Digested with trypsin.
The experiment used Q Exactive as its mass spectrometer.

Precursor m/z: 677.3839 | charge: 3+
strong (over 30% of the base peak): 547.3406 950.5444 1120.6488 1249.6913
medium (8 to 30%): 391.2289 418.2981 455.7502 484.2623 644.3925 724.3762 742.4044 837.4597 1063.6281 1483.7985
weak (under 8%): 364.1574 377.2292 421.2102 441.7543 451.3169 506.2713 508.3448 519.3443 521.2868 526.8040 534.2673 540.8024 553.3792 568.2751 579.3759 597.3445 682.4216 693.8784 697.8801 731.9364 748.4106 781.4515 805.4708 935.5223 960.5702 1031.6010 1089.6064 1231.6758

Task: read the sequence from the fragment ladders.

The precursor appears at m/z 677.3839 with charge 3+; its neutral mass is 2029.130 Da.

Take water plus a proton (19.018) as the start and read the y series from the C-terminus:
y 421.2102: +402.1924 = an unresolved gap
y 568.2751: +147.0649 = F
y 724.3762: +156.1011 = R
y 837.4597: +113.0835 = L/I
y 950.5444: +113.0847 = L/I
y 1063.6281: +113.0837 = L/I
y 1120.6488: +57.0207 = G
y 1249.6913: +129.0425 = E
y 1483.7985: +234.1072 = a gap that could be A + Y, or F + S, or H + P
Whole peptide (MH+) minus the last y ion: 546.34 = a gap that could be E + L/I, after taking off the terminal +304.21

For the b series, read from the N-terminus and start from a proton (1.007):
b1 418.2981: +417.2908 = L/I with the terminal +304.21
b2 547.3406: +129.0425 = E
b3 644.3925: +97.0519 = P
b4 781.4515: +137.0590 = H

That gives [+304.2071]-LEPHEGLLLRF<gap 402.1924>; these steps do not settle the rest. L stands for leucine or isoleucine, which have the same mass.

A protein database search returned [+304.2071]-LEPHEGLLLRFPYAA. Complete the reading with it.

Gap 402.1924 -> PYAA (402.190)
Total: 2029.132 Da calculated, 2029.130 Da from the precursor.

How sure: near certain, 99%
Peak labels: 391.2289 = b4(2+), 418.2981 = b1, 421.2102 = y4, 455.7502 = b5(2+), 484.2623 = b6(2+), 519.3443 = a2, 534.2673 = internal-PHEGL, 540.8024 = b7(2+), 547.3406 = b2, 568.2751 = y5, 597.3445 = b8(2+), 644.3925 = b3, 693.8784 = y12(2+), 724.3762 = y6, 731.9364 = b10(2+), 742.4044 = y13(2+), 781.4515 = b4, 805.4708 = b11(2+), 837.4597 = y7, 935.5223 = b13(2+), 950.5444 = y8, 1063.6281 = y9, 1120.6488 = y10, 1231.6758 = y11-H2O, 1249.6913 = y11, 1483.7985 = y13